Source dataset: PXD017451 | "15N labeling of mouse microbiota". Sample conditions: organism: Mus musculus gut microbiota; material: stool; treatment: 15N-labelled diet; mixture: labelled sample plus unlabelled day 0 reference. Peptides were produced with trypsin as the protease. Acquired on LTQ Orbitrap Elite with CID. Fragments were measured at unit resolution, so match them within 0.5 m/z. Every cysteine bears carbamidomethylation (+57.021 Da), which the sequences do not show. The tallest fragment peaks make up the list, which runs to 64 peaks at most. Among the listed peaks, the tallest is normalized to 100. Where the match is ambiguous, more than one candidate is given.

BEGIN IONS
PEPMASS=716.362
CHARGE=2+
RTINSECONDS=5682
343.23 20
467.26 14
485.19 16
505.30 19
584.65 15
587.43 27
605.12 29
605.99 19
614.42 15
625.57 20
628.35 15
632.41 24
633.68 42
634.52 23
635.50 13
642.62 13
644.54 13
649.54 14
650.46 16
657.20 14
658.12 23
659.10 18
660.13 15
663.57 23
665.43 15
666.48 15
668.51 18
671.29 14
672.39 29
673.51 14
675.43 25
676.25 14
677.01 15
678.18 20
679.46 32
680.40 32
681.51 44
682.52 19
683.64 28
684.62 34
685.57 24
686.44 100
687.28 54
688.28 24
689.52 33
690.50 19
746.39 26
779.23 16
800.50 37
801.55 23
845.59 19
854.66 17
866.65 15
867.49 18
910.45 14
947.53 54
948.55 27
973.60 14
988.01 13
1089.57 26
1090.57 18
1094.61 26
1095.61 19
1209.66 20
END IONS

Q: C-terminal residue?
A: Residue: phenylalanine (F).

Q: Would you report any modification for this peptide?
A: No reportable modification.

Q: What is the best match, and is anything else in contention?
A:
1) SRVPFVNFFDGF [90%]

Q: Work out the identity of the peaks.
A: b6 at 686.44, b8 at 947.53, b6+i at 687.28, b7 at 800.50, b5 at 587.43, b8+i at 948.55, y9 at 1089.57, b9 at 1094.61, y6 at 746.39, y5 at 632.41, b7+i at 801.55, b10 at 1209.66, b3 at 343.23, b9+i at 1095.61, y9+i at 1090.57, b6-18 at 668.51, y4 at 485.19, y4-18 at 467.26

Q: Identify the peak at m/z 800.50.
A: The peak at m/z 800.50 belongs to b7, i.e. the first 7 residues (SRVPFVN), charge 1+.